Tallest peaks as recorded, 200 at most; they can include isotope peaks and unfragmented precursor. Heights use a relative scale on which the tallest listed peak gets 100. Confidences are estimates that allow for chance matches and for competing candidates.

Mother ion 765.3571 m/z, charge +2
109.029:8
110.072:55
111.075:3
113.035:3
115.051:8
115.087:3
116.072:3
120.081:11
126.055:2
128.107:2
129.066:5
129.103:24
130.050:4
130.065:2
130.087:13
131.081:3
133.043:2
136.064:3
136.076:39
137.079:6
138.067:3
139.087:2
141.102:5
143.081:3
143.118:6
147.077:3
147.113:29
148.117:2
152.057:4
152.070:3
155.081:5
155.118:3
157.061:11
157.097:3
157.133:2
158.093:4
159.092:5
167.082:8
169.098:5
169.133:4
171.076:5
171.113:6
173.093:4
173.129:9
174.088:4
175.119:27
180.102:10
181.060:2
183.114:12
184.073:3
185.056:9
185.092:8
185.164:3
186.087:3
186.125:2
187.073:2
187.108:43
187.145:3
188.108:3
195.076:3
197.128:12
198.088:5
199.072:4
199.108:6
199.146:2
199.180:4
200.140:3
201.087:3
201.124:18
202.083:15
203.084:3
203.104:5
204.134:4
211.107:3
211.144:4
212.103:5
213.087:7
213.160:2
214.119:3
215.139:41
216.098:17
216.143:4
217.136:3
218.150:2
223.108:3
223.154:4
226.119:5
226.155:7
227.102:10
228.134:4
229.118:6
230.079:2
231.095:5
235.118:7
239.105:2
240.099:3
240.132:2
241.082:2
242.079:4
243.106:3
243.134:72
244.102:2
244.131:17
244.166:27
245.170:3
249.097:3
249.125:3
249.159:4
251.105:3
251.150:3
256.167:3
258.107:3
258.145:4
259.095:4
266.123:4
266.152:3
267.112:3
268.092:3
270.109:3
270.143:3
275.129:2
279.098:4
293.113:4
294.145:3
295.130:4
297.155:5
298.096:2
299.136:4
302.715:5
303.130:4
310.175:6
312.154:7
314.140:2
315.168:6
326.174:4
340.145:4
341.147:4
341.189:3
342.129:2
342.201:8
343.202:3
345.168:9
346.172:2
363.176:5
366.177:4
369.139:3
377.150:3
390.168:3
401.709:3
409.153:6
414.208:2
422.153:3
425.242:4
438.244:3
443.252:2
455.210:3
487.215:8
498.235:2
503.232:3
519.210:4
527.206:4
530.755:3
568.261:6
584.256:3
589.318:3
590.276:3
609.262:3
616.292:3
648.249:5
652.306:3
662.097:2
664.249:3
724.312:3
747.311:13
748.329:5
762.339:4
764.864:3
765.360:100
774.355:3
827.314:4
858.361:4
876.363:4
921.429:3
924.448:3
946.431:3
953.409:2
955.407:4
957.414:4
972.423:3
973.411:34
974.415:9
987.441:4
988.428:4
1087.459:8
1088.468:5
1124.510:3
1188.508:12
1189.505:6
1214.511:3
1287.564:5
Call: no confident match
Measured neutral mass: 1528.700 Da

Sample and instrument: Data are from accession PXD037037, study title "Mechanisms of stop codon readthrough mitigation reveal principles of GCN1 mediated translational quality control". The study's record names Caenorhabditis elegans and Homo sapiens. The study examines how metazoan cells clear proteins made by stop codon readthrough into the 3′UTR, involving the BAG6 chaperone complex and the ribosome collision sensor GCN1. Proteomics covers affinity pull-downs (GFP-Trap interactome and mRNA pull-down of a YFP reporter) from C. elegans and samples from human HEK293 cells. The protease here was trypsin. Instrument: Q Exactive HF, HCD.